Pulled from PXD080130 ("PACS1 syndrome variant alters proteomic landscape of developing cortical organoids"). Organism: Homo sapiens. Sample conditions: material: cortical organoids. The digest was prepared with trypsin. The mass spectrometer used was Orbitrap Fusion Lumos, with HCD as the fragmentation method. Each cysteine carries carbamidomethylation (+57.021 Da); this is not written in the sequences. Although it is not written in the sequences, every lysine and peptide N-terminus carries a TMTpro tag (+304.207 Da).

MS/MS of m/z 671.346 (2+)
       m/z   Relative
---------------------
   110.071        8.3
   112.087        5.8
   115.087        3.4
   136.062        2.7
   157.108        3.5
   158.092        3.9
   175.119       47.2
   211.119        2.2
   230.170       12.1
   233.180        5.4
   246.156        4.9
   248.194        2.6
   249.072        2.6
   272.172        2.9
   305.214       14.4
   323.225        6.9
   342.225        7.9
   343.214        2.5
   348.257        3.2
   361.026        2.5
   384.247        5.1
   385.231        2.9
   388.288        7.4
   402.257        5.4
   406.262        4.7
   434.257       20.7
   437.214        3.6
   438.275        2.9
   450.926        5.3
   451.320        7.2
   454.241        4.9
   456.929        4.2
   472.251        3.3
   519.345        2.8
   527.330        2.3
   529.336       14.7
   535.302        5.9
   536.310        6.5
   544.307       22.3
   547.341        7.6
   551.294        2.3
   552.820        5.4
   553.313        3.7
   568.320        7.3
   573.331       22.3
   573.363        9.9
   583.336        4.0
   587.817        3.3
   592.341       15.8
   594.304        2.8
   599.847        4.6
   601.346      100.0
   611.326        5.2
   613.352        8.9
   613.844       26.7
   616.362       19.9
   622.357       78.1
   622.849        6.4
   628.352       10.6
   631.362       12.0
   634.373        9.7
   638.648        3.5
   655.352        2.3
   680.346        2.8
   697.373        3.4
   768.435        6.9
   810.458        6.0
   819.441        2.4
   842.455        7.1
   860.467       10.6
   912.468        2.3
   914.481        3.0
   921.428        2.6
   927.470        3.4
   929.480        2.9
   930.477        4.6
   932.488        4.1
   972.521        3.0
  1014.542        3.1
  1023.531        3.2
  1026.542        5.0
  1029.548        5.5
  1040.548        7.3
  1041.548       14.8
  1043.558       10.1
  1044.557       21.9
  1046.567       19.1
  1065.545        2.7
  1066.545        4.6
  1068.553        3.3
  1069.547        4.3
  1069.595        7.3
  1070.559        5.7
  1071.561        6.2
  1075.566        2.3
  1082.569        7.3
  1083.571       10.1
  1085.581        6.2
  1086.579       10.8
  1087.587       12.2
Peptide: ELS[Phospho]PEARR
Conf.: almost certain, 99%
Close rivals: none in contention
Monoisotopic mass: 1340.6774 Da; Share of listed intensity explained: 32%; Bond coverage: 5 of 7; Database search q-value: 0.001; From protein: Coiled-coil domain-containing protein 167 (CCDC167, Q9P0B6); Location: 40-47; Taxon: Homo sapiens; Measured neutral mass: 1340.677 Da
Annotated peaks: 112.09 [imm R-NH3] | 157.11 [y1-H2O] | 158.09 [y1-NH3] | 175.12 [y1] | 305.21 [tag ion] | 384.25 [y3-H2O] | 385.23 [y3-NH3] | 402.26 [y3] | 406.26 [a1] | 434.26 [b1] | 454.24 [PEAR internal] | 519.35 [a2] | 529.34 [b2-H2O] | 535.30 [b7-H3PO4++] | 547.34 [b2] | 611.33 [y5-NH3] | 616.36 [b3-H3PO4] | 622.36 [prec-H3PO4++] | 628.35 [y5] | 697.37 [y6-H3PO4] | 810.46 [y7-H3PO4] | 842.46 [b5-H3PO4] | 1069.60 [b7-H3PO4]